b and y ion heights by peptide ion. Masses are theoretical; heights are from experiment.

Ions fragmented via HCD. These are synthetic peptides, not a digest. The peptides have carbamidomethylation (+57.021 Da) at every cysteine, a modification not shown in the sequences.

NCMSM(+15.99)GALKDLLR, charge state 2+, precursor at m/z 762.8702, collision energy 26
175.119 [34] = y1
275.081 [100] = b2
288.203 [18] = y2
401.287 [51] = y3
406.121 [34] = b3
493.153 [18] = b4
516.314 [37] = y4
516.797 [9] = y9^2
560.313 [29] = y10^2
625.833 [60] = y11^2
644.409 [29] = y5
705.849 [58] = y12^2
757.493 [33] = y6
768.247 [10] = b7
828.530 [13] = y7
881.331 [12] = b8
885.552 [62] = y8
1009.426 [10] = b9
1032.587 [40] = y9
1119.619 [91] = y10
1124.453 [27] = b10
1237.537 [11] = b11
1250.660 [49] = y11
1350.621 [14] = b12

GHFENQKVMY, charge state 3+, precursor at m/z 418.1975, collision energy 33
182.081 [100] = y1
195.088 [80] = b2
313.122 [4] = y2
342.156 [27] = b3
421.201 [2] = b7^2
470.735 [8] = b8^2
540.285 [3] = y4
585.242 [16] = b5
713.300 [26] = b6
841.395 [7] = b7

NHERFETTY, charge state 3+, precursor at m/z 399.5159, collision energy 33
182.081 [100] = y1
252.109 [37] = b2
269.130 [20] = b4^2
283.129 [4] = y2
342.664 [7] = b5^2
381.152 [9] = b3
407.186 [40] = b6^2
457.709 [10] = b7^2
537.253 [8] = b4
684.321 [3] = b5
813.364 [21] = b6
914.411 [6] = b7

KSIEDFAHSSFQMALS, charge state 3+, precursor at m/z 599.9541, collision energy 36
106.050 [25] = y1
110.071 [28] = immonium H
216.134 [3] = b2
219.134 [26] = y2
329.218 [2] = b3
458.261 [3] = b4
464.730 [3] = b8^2
508.246 [5] = b9^2
551.762 [11] = b10^2
573.288 [5] = b5
625.296 [23] = b11^2
689.325 [100] = b12^2
720.356 [2] = b6
754.846 [27] = b13^2
790.364 [11] = b14^2
791.393 [5] = b7
928.452 [3] = b8
1015.484 [2] = b9
1249.585 [3] = b11